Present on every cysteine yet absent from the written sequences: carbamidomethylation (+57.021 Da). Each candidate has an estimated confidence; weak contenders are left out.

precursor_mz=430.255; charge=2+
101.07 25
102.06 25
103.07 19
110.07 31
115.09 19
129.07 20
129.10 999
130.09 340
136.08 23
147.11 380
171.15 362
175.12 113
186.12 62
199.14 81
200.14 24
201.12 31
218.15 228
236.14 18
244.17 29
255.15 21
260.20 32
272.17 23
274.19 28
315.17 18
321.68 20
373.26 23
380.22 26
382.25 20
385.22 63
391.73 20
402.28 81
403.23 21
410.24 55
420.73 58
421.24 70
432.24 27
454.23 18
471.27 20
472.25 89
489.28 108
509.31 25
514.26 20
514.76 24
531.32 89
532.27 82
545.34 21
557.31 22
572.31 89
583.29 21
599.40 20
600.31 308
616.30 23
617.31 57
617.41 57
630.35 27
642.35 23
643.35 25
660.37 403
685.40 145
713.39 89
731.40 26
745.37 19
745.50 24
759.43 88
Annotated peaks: 129.10 y_1-18 | 147.11 y_1 | 130.09 y_1-17 | 600.31 b_5 | 685.40 a_6 | 572.31 a_5 | 713.39 b_6 | 421.24 p-18^2 | 186.12 b_2 | 260.20 y_2 | 731.40 y_6 | 102.06 imm E | 545.34 y_4 | 583.29 b_5-17 | 471.27 b_4 | 315.17 b_3 | 454.23 b_4-17 | 236.14 b_4^2
Candidates, best first:
- KGERELK	high
Mods: none; Molecular formula: C36H66N12O12; Calculated mass: 858.4923 Da; Matched intensity: 50%; Bond coverage: 6 of 6; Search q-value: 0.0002; Protein: CAP-Gly domain-containing linker protein 1 (CLIP1, P30622); Protein positions: 207-213; Order taken from the database: none

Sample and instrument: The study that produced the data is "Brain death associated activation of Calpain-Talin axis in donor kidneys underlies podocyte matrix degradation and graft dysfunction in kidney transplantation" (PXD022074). The biological material was derived from Homo sapiens. The sample: run type: fraction series; material: kidney cortex biopsy, pooled; fraction: gel slice 14. Protease for the digest: trypsin. The mass spectrometer used for acquisition was Q Exactive HF.